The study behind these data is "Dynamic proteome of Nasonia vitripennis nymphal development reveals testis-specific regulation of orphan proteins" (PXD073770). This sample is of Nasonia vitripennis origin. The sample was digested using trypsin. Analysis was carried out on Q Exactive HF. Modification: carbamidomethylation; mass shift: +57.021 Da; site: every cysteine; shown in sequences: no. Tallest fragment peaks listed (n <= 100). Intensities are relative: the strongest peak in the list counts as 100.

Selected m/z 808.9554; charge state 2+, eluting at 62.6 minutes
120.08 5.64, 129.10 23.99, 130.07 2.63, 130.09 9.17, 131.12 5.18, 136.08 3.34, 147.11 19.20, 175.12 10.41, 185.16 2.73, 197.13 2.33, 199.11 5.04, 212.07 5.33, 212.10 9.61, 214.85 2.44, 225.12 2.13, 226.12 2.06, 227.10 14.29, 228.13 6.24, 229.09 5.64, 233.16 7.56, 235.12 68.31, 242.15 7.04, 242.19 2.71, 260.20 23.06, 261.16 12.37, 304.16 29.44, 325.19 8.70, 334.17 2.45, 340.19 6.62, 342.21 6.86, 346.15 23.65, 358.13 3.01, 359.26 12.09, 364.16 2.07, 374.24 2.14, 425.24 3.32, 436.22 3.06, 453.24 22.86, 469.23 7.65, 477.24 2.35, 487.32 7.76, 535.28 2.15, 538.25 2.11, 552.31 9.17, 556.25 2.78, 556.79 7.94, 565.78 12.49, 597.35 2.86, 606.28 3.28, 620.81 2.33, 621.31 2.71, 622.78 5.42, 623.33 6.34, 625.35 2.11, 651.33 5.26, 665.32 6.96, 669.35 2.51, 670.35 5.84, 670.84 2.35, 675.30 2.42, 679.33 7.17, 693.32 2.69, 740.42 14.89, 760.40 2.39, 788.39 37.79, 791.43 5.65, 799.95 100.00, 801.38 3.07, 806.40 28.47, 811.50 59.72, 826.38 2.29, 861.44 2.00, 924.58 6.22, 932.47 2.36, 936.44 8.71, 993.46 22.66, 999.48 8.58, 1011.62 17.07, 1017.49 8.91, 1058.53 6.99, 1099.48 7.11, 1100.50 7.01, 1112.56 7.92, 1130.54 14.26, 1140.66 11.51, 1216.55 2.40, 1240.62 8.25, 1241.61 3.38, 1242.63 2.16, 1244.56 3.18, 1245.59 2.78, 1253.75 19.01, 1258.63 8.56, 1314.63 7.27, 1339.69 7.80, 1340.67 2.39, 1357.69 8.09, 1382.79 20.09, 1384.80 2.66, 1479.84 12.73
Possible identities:
  HPELESIPNLQVIK (99%)
Theoretical neutral mass: 1615.8934 Da
Intensity explained: 73%
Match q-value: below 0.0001
Neutral mass: 1615.896 Da
Residues whose order the peaks leave open: P8-N9
Explained peaks: y_1 (147.11), y_2 (260.20), y_3 (359.26), y_4 (487.32), y_7 (811.50), y_8 (924.58), y_9 (1011.62), y_10 (1140.66), y_11 (1253.75), y_12 (1382.79), y_13 (1479.84), y_13 2+ (740.42), b_2 (235.12), b_3 (364.16), b_4 (477.24), b_5 (606.28), b_6 (693.32), b_7 (806.40), b_9 (1017.49), b_11 (1258.63), b_12 (1357.69), y_1-H2O (129.10), y_1-NH3 (130.09), y_2-H2O (242.19), b_3-H2O (346.15), b_6-H2O (675.30), b_7-H2O (788.39), b_9-H2O (999.48), b_10-H2O (1112.56), b_10-H2O 2+ (556.79), b_11-H2O (1240.62), b_11-NH3 (1241.61), b_11-H2O 2+ (620.81), b_11-NH3 2+ (621.31), b_12-H2O (1339.69), b_12-NH3 (1340.67), b_12-H2O 2+ (670.35), b_12-NH3 2+ (670.84), a_6 (665.32), precursor-H2O 2+ (799.95), internal PE-CO (199.11), internal PN (212.10), internal PE (227.10), internal NL (228.13), internal LQ (242.15), internal IPN (325.19), internal PEL (340.19), internal PNLQ (453.24), internal PELE (469.23), internal PNLQV (552.31), internal PELESI (669.35)